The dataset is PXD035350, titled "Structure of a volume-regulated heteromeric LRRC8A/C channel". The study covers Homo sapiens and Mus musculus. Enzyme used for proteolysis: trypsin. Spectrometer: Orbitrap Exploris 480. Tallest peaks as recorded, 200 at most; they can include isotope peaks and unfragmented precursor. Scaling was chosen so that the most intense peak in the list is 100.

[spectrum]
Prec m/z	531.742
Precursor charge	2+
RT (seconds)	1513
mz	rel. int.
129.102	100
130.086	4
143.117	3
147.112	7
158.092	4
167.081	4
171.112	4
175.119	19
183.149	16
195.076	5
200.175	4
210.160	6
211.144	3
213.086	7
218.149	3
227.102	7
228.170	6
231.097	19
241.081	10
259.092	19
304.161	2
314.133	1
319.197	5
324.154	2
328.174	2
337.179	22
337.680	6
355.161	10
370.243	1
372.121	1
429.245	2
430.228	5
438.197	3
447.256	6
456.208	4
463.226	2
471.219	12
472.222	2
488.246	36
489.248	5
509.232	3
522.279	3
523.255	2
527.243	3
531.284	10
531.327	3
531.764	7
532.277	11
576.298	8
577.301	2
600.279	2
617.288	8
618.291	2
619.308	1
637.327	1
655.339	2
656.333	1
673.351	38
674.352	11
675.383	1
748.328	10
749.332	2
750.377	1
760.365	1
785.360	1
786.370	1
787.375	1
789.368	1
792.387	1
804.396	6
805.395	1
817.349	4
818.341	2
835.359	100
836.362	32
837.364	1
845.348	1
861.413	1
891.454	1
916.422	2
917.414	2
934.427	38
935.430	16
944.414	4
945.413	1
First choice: EEMPEQTAK
Confidence: 99%
Mods: none; Molecular formula: C43H71N11O18S; Matched intensity: 41%; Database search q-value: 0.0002; Precursor neutral mass: 1061.469 Da; Order not shown by the fragments: none
Fragment annotation: 129.102 (y1-H2O); 673.351 (y6); 337.179 (y6²⁺); 231.097 (a2); 259.092 (b2); 674.352 (y6+i); 355.161 (int. PEQ); 241.081 (b2-H2O); 576.298 (y5); 147.112 (y1); 804.396 (y7); 447.256 (y4); 337.680 (y6²⁺+i); 319.197 (y3); 430.228 (y4-NH3); 130.086 (y1-NH3); 456.208 (int. PEQT); 527.243 (int. PEQTA); 218.149 (y2); 429.245 (y4-H2O); 655.339 (y6-H2O); 577.301 (y5+i); 328.174 (y6-H2O²⁺); 372.121 (b3-H2O); 805.395 (y7+i)